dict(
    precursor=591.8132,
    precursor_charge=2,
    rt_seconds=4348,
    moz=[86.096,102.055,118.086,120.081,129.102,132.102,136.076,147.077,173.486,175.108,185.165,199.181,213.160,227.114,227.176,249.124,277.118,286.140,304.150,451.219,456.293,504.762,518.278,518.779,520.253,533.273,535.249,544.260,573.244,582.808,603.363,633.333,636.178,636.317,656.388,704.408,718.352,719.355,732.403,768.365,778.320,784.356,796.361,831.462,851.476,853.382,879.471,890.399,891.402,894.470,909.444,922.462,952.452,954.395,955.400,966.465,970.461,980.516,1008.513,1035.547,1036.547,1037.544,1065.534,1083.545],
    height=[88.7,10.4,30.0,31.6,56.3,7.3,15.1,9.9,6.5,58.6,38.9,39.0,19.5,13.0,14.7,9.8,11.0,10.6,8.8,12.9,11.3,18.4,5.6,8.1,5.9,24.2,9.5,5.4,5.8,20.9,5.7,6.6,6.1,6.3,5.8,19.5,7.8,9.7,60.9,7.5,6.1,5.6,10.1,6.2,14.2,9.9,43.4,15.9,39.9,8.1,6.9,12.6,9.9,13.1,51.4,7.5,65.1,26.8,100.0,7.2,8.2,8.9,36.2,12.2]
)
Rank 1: VLSRFEFEGV
Confidence: high, 99%
Mods: none
Monoisotopic mass: 1181.6081 Da
Bond coverage: 8 of 9
Species: Homo sapiens
Residues whose order the peaks leave open: S3-R4
Annotated peaks: {"86.096": "immonium L/I", "102.055": "immonium E", "118.086": "y(1)", "120.081": "immonium F", "175.108": "y(2)", "185.165": "a(2)", "213.160": "b(2)", "249.124": "int FE-CO", "277.118": "int FE", "286.140": "y(3)-H2O", "304.150": "y(3)", "451.219": "y(4)", "456.293": "b(4)", "504.762": "b(8) 2+", "520.253": "int SRFE", "533.273": "b(9) 2+", "582.808": "precursor-H2O 2+", "603.363": "b(5)", "704.408": "a(6)", "732.403": "b(6)", "851.476": "a(7)", "879.471": "b(7)", "952.452": "y(8)-H2O", "970.461": "y(8)", "980.516": "a(8)", "1008.513": "b(8)", "1037.544": "a(9)", "1065.534": "b(9)", "1083.545": "y(9)"}

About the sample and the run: The biological material was derived from Homo sapiens. Conditions of this sample: run type: fraction series; strain: SK-N-MC expressing HLA-A*02:01; material: cells; health: Ewing sarcoma; treatment: interferon gamma; dose: 100 IU/mL; time: 24 h; extract: HLA class I peptides (bb7.2 immunoprecipitation); fraction: 5. Note that the peptides were measured with no protease digestion. Tandem mass spectra were obtained on Orbitrap Fusion by means of HCD fragmentation.